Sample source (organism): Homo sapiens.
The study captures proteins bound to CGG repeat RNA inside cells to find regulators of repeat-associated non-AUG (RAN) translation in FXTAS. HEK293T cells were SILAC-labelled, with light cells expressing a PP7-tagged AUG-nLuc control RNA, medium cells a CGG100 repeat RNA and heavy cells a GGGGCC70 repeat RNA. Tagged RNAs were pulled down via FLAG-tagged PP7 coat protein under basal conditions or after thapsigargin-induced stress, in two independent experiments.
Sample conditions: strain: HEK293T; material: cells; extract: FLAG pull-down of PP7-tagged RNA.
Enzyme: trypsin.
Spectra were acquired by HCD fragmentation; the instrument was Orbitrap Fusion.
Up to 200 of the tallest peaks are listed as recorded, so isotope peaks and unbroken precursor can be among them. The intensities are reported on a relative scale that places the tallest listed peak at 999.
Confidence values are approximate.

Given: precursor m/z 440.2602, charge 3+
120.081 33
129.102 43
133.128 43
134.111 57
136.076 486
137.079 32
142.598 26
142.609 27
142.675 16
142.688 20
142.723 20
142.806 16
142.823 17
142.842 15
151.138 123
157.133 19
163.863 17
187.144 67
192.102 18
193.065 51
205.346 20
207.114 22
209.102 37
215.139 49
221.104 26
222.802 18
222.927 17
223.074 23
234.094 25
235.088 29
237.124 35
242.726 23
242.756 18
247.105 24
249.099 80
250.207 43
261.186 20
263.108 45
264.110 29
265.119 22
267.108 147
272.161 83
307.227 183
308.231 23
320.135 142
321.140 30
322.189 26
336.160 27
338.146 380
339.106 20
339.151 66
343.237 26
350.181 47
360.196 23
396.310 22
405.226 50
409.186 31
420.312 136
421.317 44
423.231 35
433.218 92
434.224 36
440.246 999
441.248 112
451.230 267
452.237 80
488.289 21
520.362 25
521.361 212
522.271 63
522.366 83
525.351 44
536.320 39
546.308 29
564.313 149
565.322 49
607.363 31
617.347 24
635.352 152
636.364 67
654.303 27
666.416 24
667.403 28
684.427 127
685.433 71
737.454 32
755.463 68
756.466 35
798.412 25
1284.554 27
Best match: EHALLAYTLGVK[Label:2H(4)]
Chance of being right: 99%
PTMs: a SILAC label on K12
Chemical formula: C61H95[2H]4N15O17
Calculated mass: 1317.7594 Da
Intensity explained: 62%
Cleavages seen: 10 of 11
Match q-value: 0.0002
Observed mass: 1317.759 Da
Fragment ions: 133.128 y1-18, 134.111 y1-17, 136.076 imm(Y), 137.079 imm(Y) iso1, 151.138 y1, 187.144 internal TL-28, 209.102 internal HA, 215.139 internal TL, 237.124 internal YT-28, 247.105 internal YT-18, 249.099 b2-18, 250.207 y2, 261.186 y5^2, 265.119 internal YT, 267.108 b2, 272.161 internal TLG, 307.227 y3, 308.231 y3 iso1, 320.135 b3-18, 321.140 b3-18 iso1, 322.189 internal HAL, 338.146 b3, 339.151 b3 iso1, 420.312 y4, 421.317 y4 iso1, 433.218 b4-18, 434.224 b4-18 iso1, 451.230 b4, 452.237 b4 iso1, 521.361 y5, 522.366 y5 iso1, 536.320 a5, 546.308 b5-18, 564.313 b5, 617.347 b6-18, 635.352 b6, 666.416 y6-18, 667.403 y6-17, 684.427 y6, 685.433 y6 iso1, 737.454 y7-18, 755.463 y7, 756.466 y7 iso1, 798.412 b7